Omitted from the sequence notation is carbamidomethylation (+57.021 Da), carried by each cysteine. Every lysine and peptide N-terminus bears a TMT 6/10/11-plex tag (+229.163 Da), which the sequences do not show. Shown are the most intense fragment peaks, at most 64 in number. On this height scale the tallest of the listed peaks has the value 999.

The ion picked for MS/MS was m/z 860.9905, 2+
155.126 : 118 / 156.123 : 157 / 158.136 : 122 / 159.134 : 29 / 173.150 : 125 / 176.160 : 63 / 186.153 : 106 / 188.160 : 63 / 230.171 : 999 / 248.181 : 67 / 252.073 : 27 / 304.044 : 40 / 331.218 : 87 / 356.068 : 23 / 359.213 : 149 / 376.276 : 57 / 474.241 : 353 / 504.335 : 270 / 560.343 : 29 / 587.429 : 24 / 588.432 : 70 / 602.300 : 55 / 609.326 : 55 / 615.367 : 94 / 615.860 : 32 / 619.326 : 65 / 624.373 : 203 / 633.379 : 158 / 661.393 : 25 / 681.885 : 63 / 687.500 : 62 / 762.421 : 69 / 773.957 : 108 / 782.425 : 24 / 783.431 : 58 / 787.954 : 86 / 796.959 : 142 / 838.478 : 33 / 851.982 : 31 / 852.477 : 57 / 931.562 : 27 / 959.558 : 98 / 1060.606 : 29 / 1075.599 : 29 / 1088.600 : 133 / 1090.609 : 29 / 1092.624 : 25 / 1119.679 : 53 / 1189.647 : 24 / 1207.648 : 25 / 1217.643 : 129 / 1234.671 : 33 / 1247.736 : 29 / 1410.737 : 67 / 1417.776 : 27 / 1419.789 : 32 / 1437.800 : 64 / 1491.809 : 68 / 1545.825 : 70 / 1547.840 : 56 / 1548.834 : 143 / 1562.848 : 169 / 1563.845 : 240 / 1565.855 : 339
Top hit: EDQKEEKQ (confidence 0.99)
Formula: C65[13C]12H128N15[15N]3O25 | Precursor mass error: +3.1 ppm | Explained intensity: 52% | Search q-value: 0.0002 | Taxon: Mus musculus | Measured neutral mass: 1719.966 Da
Fragment annotation: 230.171 -> cleaved tag, 331.218 -> a1, 359.213 -> b1, 474.241 -> b2, 504.335 -> y2, 560.343 -> y5(2+), 602.300 -> b3, 609.326 -> b6(2+), 615.367 -> y3-H2O, 615.860 -> y6-NH3(2+), 624.373 -> y6(2+), 633.379 -> y3, 681.885 -> y7(2+), 762.421 -> y4, 787.954 -> b7(2+), 851.982 -> precursor-H2O(2+), 852.477 -> precursor-NH3(2+), 931.562 -> a4, 959.558 -> b4, 1060.606 -> a5, 1088.600 -> b5, 1119.679 -> y5, 1189.647 -> a6, 1217.643 -> b6, 1247.736 -> y6

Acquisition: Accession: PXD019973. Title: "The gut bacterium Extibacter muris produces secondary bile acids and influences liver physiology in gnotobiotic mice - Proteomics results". Sample species: Mus musculus. Sample details: material: liver. The proteins underwent trypsin digestion. The data come from Q Exactive HF.